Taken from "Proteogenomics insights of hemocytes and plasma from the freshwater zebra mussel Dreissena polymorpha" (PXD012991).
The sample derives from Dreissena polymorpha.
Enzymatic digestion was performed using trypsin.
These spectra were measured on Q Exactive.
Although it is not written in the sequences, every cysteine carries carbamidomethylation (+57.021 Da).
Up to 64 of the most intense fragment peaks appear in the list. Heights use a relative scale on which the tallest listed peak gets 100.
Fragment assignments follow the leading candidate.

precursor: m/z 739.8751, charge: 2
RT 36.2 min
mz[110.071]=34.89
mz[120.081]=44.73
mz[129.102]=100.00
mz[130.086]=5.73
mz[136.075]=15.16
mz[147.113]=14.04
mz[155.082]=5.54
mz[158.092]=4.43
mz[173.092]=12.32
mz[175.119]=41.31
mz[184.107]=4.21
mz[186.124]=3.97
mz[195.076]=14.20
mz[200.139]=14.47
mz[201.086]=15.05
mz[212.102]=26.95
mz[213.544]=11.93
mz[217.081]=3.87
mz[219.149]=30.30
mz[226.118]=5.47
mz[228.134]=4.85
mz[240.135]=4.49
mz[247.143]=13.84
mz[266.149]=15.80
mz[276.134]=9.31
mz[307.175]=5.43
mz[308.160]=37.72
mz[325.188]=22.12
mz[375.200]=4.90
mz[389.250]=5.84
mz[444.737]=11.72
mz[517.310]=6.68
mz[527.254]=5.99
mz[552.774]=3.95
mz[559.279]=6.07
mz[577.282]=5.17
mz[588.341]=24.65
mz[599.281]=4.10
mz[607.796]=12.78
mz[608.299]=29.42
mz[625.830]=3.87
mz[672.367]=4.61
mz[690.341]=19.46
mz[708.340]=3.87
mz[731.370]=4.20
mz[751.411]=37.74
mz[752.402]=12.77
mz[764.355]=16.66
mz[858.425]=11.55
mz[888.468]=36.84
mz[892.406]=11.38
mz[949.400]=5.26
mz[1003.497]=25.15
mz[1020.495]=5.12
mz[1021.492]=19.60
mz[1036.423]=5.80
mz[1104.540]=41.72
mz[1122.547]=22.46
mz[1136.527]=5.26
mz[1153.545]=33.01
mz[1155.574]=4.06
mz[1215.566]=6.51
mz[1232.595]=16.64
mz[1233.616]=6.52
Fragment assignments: 175.119 -> y1 | 389.250 -> y3 | 517.310 -> y4 | 588.341 -> y5 | 751.411 -> y6 | 888.468 -> y7 | 444.737 -> y7++ | 1003.497 -> y8 | 1104.540 -> y9 | 552.774 -> y9++ | 1232.595 -> y10 | 690.341 -> y11++ | 247.143 -> b2 | 375.200 -> b3 | 158.092 -> y1-NH3 | 1215.566 -> y10-NH3 | 607.796 -> y10-H2O++ | 608.299 -> y10-NH3++ | 219.149 -> a2 | 731.370 -> p-NH3++ | 217.081 -> internal TD | 276.134 -> internal FQ | 110.071 -> imm H | 120.081 -> imm F | 136.075 -> imm Y
Call: VFQTDHYAQTIR, 99%
PTMs: none
Mass error: +2.9 ppm
Backbone bonds with an ion: 10 of 11
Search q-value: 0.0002
From protein: NAD(P)H oxidase (H2O2-forming) (DPMN_117365, A0A9D4KQH8)
Observed mass: 1477.736 Da
Order taken from the database: T10-I11